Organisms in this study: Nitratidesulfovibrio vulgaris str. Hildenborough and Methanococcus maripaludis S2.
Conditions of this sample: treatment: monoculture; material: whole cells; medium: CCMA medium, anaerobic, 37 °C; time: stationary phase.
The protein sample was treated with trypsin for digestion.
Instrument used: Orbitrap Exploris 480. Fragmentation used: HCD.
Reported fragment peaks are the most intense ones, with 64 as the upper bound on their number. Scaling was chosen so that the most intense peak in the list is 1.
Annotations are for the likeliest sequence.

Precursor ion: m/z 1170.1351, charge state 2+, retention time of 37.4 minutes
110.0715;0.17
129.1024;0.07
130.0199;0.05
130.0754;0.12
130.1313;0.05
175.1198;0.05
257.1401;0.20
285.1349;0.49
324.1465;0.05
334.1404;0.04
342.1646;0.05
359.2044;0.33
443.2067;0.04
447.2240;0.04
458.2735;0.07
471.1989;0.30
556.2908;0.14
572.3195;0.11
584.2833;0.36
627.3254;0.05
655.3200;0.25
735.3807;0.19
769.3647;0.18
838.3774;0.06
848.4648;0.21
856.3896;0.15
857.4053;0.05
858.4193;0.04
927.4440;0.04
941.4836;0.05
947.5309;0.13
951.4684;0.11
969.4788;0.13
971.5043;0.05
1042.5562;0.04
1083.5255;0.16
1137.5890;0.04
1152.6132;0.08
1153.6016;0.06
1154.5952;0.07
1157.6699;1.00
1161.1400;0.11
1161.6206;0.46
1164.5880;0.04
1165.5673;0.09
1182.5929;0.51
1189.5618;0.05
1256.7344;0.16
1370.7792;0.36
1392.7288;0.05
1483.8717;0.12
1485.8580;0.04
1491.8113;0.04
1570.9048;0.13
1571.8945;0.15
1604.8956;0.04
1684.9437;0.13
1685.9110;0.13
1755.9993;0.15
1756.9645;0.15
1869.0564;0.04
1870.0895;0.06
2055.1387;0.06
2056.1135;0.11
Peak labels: 1157.67 -> y(10) | 1182.59 -> b(11) | 285.13 -> b(2) | 1161.62 -> precursor-17(2+) | 1370.78 -> y(12) | 584.28 -> b(5) | 359.20 -> y(3) | 471.20 -> b(4) | 655.32 -> b(6) | 848.46 -> y(7) | 257.14 -> a(2) | 735.38 -> y(6) | 769.36 -> b(7) | 110.07 -> immonium H | 1083.53 -> b(10) | 1256.73 -> y(11) | 1756.00 -> y(16) | 856.39 -> b(8) | 556.29 -> a(5) | 1570.90 -> y(14) | 969.48 -> b(9) | 947.53 -> y(8) | 1684.94 -> y(15) | 1483.87 -> y(13) | 572.32 -> y(5) | 951.47 -> b(9)-18 | 1161.14 -> precursor-18(2+) | 1165.57 -> b(11)-17 | 1154.60 -> a(11) | 458.27 -> y(4) | 838.38 -> b(8)-18 | 2055.14 -> y(19) | 324.15 -> b(3)-18 | 941.48 -> a(9) | 175.12 -> y(1) | 627.33 -> a(6) | 1392.73 -> b(13) | 1164.59 -> b(11)-18 | 334.14 -> int FGE | 1604.90 -> b(15) | 1491.81 -> b(14) | 443.21 -> a(4) | 1869.06 -> y(17) | 447.22 -> int FGEI
Suggested sequence: HFGEIANSINVPIVLYNVPSR - 99%
Modified residues: none
Precursor error: +5.2 ppm
Matched intensity: 84%
Cleavages seen: 16 of 20
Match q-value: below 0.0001
Protein's organism: Methanococcus maripaludis
Residues whose order the peaks leave open: H1-F2, G3-E4, P12-I13, P19-S20